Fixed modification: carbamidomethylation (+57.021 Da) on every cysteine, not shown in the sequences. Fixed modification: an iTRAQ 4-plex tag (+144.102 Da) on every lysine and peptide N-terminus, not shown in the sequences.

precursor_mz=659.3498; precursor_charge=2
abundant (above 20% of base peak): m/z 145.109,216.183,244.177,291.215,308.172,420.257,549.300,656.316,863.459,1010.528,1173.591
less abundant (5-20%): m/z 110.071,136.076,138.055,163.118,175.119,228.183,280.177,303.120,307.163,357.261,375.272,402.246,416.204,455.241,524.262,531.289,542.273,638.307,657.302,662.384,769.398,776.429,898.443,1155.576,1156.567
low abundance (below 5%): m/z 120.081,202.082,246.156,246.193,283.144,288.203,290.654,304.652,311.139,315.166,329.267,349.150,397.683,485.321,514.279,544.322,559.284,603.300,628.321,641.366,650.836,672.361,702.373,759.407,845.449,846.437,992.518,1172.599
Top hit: YFSNIEEK [confident]
Precursor error: -0.4 ppm | Intensity explained: 63% | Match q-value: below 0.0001 | From protein: Iron-sulfur cluster co-chaperone protein HscB (Hscb, Q8K3A0) | Position in protein: 219-226 | Species: Mus musculus | Precursor neutral mass: 1316.685 Da | Residues whose order the peaks leave open: none
Fragment annotation:
291.215: y1 +K
420.257: y2 +E
549.300: y3 +E
662.384: y4 +I
776.429: y5 +N
863.459: y6 +S
1010.528: y7 +F
308.172: b1 +Y
455.241: b2 +F
542.273: b3 +S
656.316: b4 +N
769.398: b5 +I
898.443: b6 +E
402.246: y2-H2O
531.289: y3-H2O
759.407: y5-NH3
845.449: y6-H2O
846.437: y6-NH3
992.518: y7-H2O
524.262: b3-H2O
638.307: b4-H2O
280.177: a1
514.279: a3
628.321: a4
650.836: prec-NH3(2+)
202.082: int SN
315.166: int SNI
349.150: int FSN
120.081: immonium F
136.076: immonium Y
145.109: whole tag

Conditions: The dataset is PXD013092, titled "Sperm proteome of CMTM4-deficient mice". The sample was taken from Mus musculus. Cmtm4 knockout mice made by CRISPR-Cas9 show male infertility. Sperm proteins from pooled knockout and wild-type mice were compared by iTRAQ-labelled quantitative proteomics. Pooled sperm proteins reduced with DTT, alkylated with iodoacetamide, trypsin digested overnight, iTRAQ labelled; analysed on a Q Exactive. Sample conditions: material: sperm; itraq mix: Cmtm4 knockout and wild type. Proteins were subjected to digestion with trypsin. Mass spectrometer: Q Exactive.